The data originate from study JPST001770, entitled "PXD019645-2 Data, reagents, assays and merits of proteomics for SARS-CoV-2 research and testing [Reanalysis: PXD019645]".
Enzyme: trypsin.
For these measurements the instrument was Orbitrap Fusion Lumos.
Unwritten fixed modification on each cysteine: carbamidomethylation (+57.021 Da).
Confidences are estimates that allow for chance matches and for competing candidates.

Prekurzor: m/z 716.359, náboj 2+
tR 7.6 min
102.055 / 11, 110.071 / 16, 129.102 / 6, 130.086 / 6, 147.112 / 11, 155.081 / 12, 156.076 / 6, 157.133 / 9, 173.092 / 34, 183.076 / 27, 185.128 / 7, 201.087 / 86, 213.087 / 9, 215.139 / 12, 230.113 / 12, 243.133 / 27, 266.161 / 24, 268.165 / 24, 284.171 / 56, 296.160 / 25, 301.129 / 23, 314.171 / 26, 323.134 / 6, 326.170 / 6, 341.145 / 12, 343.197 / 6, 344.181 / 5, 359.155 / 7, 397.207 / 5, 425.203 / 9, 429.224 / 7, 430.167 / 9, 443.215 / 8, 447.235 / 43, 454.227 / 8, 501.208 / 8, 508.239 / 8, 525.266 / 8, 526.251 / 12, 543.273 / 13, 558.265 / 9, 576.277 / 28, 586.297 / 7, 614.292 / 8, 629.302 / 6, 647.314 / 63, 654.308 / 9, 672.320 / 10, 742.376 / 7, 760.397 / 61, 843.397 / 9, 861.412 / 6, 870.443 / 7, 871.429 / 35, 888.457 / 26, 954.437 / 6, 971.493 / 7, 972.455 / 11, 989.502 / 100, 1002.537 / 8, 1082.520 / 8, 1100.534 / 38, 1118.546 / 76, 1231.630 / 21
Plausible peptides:
* EAIETQLAEYHK: high, 99%
Calculated monoisotopic mass: 1430.7042 Da; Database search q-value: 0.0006; Neutral mass: 1430.703 Da; Order not shown by the fragments: E1-A2
Peak annotations:
102.055 / 11 <a_1>, 110.071 / 16 <imm(H)>, 129.102 / 6 <y_1-H2O>, 130.086 / 6 <y_1-NH3>, 147.112 / 11 <y_1>, 155.081 / 12 <none>, 156.076 / 6 <none>, 157.133 / 9 <int AI-CO>, 173.092 / 34 <a_2>, 183.076 / 27 <b_2-H2O>, 185.128 / 7 <int AI>, 201.087 / 86 <b_2>, 213.087 / 9 <none>, 215.139 / 12 <int IE-CO>, 230.113 / 12 <int TQ>, 243.133 / 27 <int IE>, 266.161 / 24 <y_2-H2O>, 268.165 / 24 <none>, 284.171 / 56 <y_2>, 296.160 / 25 <b_3-H2O>, 301.129 / 23 <int YH>, 314.171 / 26 <b_3>, 323.134 / 6 <none>, 326.170 / 6 <int IET-H2O>, 341.145 / 12 <int ETQ-H2O>, 343.197 / 6 <int TQL>, 344.181 / 5 <int IET>, 359.155 / 7 <int ETQ>, 397.207 / 5 <none>, 425.203 / 9 <b_4-H2O>, 429.224 / 7 <y_3-H2O>, 430.167 / 9 <none>, 443.215 / 8 <b_4>, 447.235 / 43 <y_3>, 454.227 / 8 <none>, 501.208 / 8 <int AEYH>, 508.239 / 8 <none>, 525.266 / 8 <none>, 526.251 / 12 <b_5-H2O>, 543.273 / 13 <none>, 558.265 / 9 <y_4-H2O>, 576.277 / 28 <y_4>, 586.297 / 7 <none>, 614.292 / 8 <none>, 629.302 / 6 <y_5-H2O>, 647.314 / 63 <y_5>, 654.308 / 9 <b_6-H2O>, 672.320 / 10 <b_6>, 742.376 / 7 <none>, 760.397 / 61 <y_6>, 843.397 / 9 <none>, 861.412 / 6 <none>, 870.443 / 7 <y_7-H2O>, 871.429 / 35 <y_7-NH3>, 888.457 / 26 <y_7>, 954.437 / 6 <none>, 971.493 / 7 <y_8-H2O>, 972.455 / 11 <none>, 989.502 / 100 <y_8>, 1002.537 / 8 <none>, 1082.520 / 8 <none>, 1100.534 / 38 <y_9-H2O>, 1118.546 / 76 <y_9>, 1231.630 / 21 <y_10>